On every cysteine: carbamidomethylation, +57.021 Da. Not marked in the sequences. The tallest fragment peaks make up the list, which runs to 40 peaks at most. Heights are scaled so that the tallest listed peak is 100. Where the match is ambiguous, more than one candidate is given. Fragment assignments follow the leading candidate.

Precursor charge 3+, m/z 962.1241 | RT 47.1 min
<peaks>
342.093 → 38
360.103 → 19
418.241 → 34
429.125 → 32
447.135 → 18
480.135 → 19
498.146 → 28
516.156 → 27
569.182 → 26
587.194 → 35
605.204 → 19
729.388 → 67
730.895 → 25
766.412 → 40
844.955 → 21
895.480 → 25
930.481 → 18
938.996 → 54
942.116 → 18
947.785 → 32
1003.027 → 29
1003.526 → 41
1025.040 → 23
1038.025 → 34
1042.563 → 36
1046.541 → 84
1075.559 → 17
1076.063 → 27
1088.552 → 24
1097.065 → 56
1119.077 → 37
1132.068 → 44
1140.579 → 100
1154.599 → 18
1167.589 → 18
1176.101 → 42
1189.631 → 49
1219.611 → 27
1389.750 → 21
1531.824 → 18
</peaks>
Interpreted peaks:
y4	418.241
y7 +PVD	729.388
y11	1042.563
y12 +F	1189.631
y14 +SI	1389.750
y15^2 +A	730.895
y16 +A	1531.824
y16^2	766.412
y17^2 +R[+0.9840]	844.955
y18^2 +T	895.480
y19^2 +S	938.996
y20^2 +Q	1003.027
y21^2 +S	1046.541
y22^2 +T	1097.065
y23^2 +S	1140.579
y24^2 +A	1176.101
y25^2 +S	1219.611
b3 +EDD	360.103
b4 +S	447.135
b6 +SA	605.204
y19-17^2	930.481
y21-17^2	1038.025
y22-17^2	1088.552
y23-17^2	1132.068
y24-17^2	1167.589
b3-18	342.093
b4-18	429.125
b5-18	516.156
b6-18	587.194
y20^2 isotope	1003.526
Best match: EDDSSASTSQSTR[+0.9840]AASIFGGAKPVDTAAR, 99%
Molecular formula: C117H190N36O49; Calculated mass: 2883.3482 Da; Error: +0.8 ppm; Cleavages seen: 17 of 28; Species: Homo sapiens; Measured neutral mass: 2883.350 Da; Stretches of unproven order: E1-D3, S16-I17, G19-K22, P23-D25, T26-R29

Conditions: Organism(s): Homo sapiens. Enzyme used for proteolysis: trypsin. Fragment ions were generated by HCD.